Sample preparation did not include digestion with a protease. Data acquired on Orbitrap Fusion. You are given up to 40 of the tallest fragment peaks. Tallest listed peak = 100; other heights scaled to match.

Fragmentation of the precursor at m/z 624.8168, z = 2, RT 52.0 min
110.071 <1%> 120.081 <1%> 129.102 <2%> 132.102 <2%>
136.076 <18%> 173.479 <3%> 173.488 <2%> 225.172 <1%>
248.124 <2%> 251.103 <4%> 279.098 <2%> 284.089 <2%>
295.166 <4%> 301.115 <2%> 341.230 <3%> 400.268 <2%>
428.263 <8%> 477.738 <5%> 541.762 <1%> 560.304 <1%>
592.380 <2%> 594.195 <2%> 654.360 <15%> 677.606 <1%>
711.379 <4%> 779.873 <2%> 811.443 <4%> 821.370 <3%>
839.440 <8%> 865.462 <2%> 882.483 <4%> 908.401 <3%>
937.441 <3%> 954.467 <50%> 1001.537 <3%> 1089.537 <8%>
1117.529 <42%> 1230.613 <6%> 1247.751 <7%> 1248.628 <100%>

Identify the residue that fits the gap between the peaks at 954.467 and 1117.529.
Here the gap is 163.062, a match for tyrosine (Y) with its residue mass of 163.063.

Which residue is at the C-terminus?
Leucine or isoleucine, written L/I.

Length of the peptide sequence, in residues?
Peptide length = 11 residues.

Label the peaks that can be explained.
132.10 y1 +L; 295.17 y2 +Y; 821.37 y7; 908.40 y8 +S; 341.23 b3 +RIA; 428.26 b4 +S; 654.36 b6 +PE; 711.38 b7 +G; 839.44 b8 +Q; 954.47 b9 +D; 477.74 b9(2+); 1117.53 b10 +Y; 937.44 b9-17; 400.27 a4; 811.44 a8; 1089.54 a10; 1248.63 prec; 251.10 internal DY-28; 279.10 internal DY; 301.12 internal GQD; 136.08 imm(Y)

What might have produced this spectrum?
RIASPEGQDYL 0.99

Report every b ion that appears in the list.
b3, b4, b6, b7, b8, b9 and b10.

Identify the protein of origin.
RNA-splicing ligase RtcB homolog (RTCB, Q9Y3I0), residues 297 to 307.

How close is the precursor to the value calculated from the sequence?
The theoretical m/z is 624.8146, which gives an error of +3.5 ppm.